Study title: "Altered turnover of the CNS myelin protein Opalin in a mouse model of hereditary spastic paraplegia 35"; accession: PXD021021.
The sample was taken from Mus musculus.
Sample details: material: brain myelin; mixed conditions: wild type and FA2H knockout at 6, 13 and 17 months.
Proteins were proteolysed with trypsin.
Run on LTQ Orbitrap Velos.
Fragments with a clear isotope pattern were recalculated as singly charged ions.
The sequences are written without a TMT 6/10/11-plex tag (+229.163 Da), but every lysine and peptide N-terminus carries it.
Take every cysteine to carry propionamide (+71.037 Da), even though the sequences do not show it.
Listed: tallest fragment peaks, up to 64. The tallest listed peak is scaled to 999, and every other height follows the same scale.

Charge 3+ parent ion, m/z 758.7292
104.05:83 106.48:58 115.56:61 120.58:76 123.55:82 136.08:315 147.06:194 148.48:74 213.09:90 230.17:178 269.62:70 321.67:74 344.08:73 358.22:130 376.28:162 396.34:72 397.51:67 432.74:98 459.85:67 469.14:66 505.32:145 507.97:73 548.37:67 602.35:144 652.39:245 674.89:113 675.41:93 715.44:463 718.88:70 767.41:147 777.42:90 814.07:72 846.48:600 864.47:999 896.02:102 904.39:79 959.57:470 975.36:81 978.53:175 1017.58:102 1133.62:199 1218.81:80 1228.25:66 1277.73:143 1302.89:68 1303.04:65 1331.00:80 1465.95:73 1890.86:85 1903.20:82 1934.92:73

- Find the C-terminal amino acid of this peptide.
  Lysine (K).

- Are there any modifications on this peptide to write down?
  No modifications to list.

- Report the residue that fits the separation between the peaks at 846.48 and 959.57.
  Difference 113.09, in line with leucine or isoleucine (L/I) (residue mass 113.08).

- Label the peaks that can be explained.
    376.28 y1
  505.32 y2
  652.39 y3
  767.41 y4
  864.47 y5
  432.74 y5++
  978.53 y6
  602.35 b3
  715.44 b4
  846.48 b5
  959.57 b6
  1133.62 b7
  213.09 PD internal
  358.22 LIM internal
  104.05 imm. M
  136.08 imm. Y
  230.17 tag ion

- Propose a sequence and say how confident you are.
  {"MQLIMLCYNPDFEK": "secure, 99%"}

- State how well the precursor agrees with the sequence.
  Theory gives m/z 758.7294; the error is then -0.3 ppm.

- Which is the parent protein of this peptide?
  Glutathione S-transferase Mu 1 (Gstm1, P10649), residues 109 to 122.